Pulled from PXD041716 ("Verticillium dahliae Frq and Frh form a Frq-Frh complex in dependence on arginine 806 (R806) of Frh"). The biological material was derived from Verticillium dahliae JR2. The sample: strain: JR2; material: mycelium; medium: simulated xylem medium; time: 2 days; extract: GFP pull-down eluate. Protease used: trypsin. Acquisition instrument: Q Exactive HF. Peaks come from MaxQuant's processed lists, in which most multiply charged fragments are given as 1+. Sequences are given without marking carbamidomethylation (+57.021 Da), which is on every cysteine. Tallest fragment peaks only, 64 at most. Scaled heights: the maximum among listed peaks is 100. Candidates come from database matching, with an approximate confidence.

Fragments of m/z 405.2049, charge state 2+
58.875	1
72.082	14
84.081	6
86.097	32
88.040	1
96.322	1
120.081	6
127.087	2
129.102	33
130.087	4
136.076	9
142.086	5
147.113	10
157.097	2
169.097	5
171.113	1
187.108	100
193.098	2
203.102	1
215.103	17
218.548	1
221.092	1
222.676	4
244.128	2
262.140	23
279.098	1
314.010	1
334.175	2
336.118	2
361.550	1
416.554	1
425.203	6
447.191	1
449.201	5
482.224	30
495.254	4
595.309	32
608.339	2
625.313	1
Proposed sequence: DVIGYDK (near certain)
Calculated monoisotopic mass: 808.3967 Da
Protein: Mandelate racemase/muconate lactonizing enzyme C-terminal domain-containing protein (BJF96_g3014, A0A2J8F7A9)
Taxon: Verticillium dahliae
Labelled peaks:
m/z 187.108: a(2)+
m/z 129.102: y(1)-H2O+
m/z 595.309: y(5)+
m/z 86.097: L/I immonium
m/z 482.224: y(4)+
m/z 262.140: y(2)+
m/z 215.103: b(2)+
m/z 72.082: V immonium
m/z 147.113: y(1)+
m/z 136.076: Y immonium
m/z 425.203: y(3)+
m/z 84.081: K-NH3 immonium
m/z 449.201: internal IGYD
m/z 130.087: y(1)-NH3+
m/z 244.128: y(2)-H2O+
m/z 193.098: internal GY-CO
m/z 336.118: internal GYD
m/z 334.175: internal IGY
m/z 279.098: internal YD
m/z 221.092: internal GY
m/z 171.113: internal IG
m/z 88.040: a(1)+